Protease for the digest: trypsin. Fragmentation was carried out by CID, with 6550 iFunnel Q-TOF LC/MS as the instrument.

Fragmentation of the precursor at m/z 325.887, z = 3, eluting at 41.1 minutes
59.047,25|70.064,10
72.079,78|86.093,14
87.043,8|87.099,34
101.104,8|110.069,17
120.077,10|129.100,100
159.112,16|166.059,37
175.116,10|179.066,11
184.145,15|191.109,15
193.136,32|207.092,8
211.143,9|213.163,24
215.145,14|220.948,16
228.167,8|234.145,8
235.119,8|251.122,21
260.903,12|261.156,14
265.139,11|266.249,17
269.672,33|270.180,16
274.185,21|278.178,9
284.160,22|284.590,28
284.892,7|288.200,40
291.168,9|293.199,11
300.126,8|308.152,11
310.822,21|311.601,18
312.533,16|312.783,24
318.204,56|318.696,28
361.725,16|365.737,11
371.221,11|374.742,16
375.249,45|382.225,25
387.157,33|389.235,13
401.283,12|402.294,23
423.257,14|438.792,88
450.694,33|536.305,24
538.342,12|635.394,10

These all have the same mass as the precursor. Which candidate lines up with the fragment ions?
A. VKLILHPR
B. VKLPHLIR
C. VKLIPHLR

VKLPHLIR, labeled B.

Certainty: almost certain
Assignments: [(70.064, "immonium P"), (72.079, "immonium V"), (86.093, "immonium L/I"), (110.069, "immonium H"), (175.116, "y1"), (211.143, "b2-NH3"), (228.167, "b2"), (261.156, "y4-NH3^2"), (269.672, "y4^2"), (288.200, "y2"), (318.204, "y5^2"), (374.742, "y6^2"), (401.283, "y3"), (438.792, "y7^2"), (538.342, "y4"), (635.394, "y5")]